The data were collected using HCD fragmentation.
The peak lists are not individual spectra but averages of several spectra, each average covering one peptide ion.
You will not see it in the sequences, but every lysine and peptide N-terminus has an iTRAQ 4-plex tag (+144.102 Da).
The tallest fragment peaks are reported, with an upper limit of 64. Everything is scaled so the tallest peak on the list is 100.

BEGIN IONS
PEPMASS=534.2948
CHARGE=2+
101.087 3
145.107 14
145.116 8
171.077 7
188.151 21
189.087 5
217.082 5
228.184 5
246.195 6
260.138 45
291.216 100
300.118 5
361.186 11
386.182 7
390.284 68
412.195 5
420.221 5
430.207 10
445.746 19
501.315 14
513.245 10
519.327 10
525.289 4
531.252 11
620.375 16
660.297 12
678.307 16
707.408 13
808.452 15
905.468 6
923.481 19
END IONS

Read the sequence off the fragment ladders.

Precursor (2+) at m/z 534.2948: neutral mass 1066.575 Da.

y ions, from the C-terminus, starting at water plus a proton (19.018):
y1 291.216: +272.198 = K(+144.10)
y2 390.284: +99.068 = V
y3 519.327: +129.043 = E
y4 620.375: +101.048 = T
y5 707.408: +87.033 = S
y6 808.452: +101.044 = T
End of the y ladder to MH+: 259.13 = D with the terminal +144.10

The b ions, taken from the N-terminus, build up from a proton (1.007):
b1 260.138: +259.131 = D with the terminal +144.10
b2 361.186: +101.048 = T
b 678.307: +317.121 = perhaps M + W (order unknown)
Subtract the last b ion from the whole peptide (MH+, less water): 371.26 = perhaps K(+144.10) + V (order unknown)

Match = DTSTEVK, mass (calc.) = 1066.575 Da.

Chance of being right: 0.99
Fragment annotation:
- 291.216: y1
- 390.284: y2
- 519.327: y3
- 620.375: y4
- 707.408: y5
- 808.452: y6
- 260.138: b1
- 361.186: b2
- 678.307: b5
- 501.315: y3-H2O
- 430.207: b3-H2O
- 531.252: b4-H2O
- 660.297: b5-H2O
- 420.221: a3
- 525.289: p-H2O^2
- 171.077: int(TS-H2O)
- 189.087: int(TS)
- 145.107: tag ion